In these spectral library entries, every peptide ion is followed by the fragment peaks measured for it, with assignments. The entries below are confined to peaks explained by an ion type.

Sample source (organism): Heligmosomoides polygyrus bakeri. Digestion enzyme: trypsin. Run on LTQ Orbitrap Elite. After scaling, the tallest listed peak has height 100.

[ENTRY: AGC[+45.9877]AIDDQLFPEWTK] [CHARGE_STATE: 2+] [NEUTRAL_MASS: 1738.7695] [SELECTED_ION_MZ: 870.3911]
|mass/charge|Abund (%)|ion|
|:---|:---|:---|
|120.080|1|immonium F|
|147.112|5|y1|
|159.089|2|immonium W|
|193.046|1|internal C[+45.9877]A-CO|
|207.026|1|internal GC[+45.9877]|
|221.041|3|internal C[+45.9877]A|
|227.103|4|internal PE|
|229.119|1|internal ID|
|244.094|2|internal DQ|
|248.159|14|y2|
|278.063|40|b3|
|321.105|17|a4|
|344.145|2|internal IDD|
|349.100|55|b4|
|357.176|2|internal DQL|
|359.120|5|internal DDQ|
|391.147|4|internal GC[+45.9877]AI|
|413.182|7|internal PEW|
|449.153|2|internal C[+45.9877]AID|
|462.184|9|b5|
|472.204|7|internal IDDQ|
|545.277|1|y4-H2O|
|563.287|5|y4|
|577.211|4|b6|
|642.326|4|y5-H2O|
|660.335|100|y5|
|674.227|2|b7-H2O|
|692.237|4|b7|
|789.396|2|y6-H2O|
|802.288|5|b8-H2O|
|807.404|39|y6|
|820.296|7|b8|
|905.380|1|a9|
|915.366|3|b9-H2O|
|920.488|16|y7|
|933.379|7|b9|
|1031.526|6|y8-NH3|
|1048.546|9|y8|
|1080.449|3|b10|
|1163.572|16|y9|
|1278.599|56|y10|
|1391.684|19|y11|
|1462.717|4|y12|
Match confidence: firm, 99%

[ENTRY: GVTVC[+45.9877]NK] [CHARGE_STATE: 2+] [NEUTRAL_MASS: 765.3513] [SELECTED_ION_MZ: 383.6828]
|mass/charge|Abund (%)|ion|
|:---|:---|:---|
|129.101|100|a2|
|147.112|10|y1|
|157.099|21|b2|
|240.135|6|b3-H2O|
|244.130|4|y2-NH3|
|258.145|4|b3|
|261.156|13|y2|
|264.047|2|internal C[+45.9877]N|
|305.638|3|y5++|
|393.126|6|y3-NH3|
|410.153|47|y3|
|509.222|15|y4|
|610.269|48|y5|
Match confidence: firm, 99%